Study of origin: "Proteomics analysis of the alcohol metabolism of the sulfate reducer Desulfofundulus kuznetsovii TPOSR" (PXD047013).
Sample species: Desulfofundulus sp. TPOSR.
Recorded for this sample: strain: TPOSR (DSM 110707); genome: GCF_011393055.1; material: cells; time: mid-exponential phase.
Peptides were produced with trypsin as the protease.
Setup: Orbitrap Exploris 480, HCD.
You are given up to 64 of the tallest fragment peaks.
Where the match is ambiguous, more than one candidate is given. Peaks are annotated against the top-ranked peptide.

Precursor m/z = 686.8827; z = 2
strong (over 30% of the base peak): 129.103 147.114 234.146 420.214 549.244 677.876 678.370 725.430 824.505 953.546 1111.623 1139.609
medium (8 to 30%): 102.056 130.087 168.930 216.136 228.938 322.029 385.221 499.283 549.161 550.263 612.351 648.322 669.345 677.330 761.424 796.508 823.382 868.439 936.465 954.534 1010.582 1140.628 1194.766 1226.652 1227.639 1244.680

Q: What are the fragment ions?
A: y1 +K at 147.11; y2 +S at 234.15; y4 +GE at 420.21; y6 +VE at 648.32; b3 +RVE at 385.22; b5 +QV at 612.35; b6 +L at 725.43; b7 +V at 824.51; b8 +E at 953.55; b9 +G at 1010.58; b10 +E at 1139.61; b11 +S at 1226.65; y1-H2O at 129.10; y1-NH3 at 130.09; y2-H2O at 216.14; a7 at 796.51; a10 at 1111.62; prec-H2O++ at 677.88; prec-NH3++ at 678.37; immonium E at 102.06

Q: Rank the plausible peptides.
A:
  RVEQVLVEGESK: fairly confident

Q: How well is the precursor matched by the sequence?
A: Calculated m/z 686.8752 implies an error of +11.0 ppm.